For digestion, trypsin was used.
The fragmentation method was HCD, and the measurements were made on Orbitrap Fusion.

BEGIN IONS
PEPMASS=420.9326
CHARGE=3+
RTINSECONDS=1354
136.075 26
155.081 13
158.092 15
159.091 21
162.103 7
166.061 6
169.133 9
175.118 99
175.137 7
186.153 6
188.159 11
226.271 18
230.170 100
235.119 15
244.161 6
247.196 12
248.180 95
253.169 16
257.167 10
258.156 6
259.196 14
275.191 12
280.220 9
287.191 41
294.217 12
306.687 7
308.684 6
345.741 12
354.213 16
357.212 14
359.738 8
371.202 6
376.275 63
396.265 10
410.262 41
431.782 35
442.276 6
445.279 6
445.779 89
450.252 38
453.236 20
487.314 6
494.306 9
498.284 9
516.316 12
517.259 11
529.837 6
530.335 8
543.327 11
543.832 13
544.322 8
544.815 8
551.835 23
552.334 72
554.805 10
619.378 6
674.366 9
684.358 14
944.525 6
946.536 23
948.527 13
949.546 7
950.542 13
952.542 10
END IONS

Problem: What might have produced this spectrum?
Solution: [TMT6plex]-K[TMT6plex]MTAPVR
Match confidence: confident

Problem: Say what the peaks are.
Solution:
  175.118 y1
  442.276 y4
  543.327 y5
  674.366 y6
  294.217 b1(2+)
  359.738 b2(2+)
  410.262 b3(2+)
  445.779 b4(2+)
  494.306 b5(2+)
  158.092 y1-NH3
  354.213 y3-NH3
  230.170 intact tag

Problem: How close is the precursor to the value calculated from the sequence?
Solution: With a calculated m/z of 420.9336, the error comes to -2.4 ppm.

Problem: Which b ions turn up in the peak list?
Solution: b1, b2, b3, b4 and b5.

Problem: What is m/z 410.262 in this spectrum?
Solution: That's b3(2+) at m/z 410.262, in other words the first 3 residues (KMT), charge 2+.

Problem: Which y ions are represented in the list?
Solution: y1, y4, y5 and y6.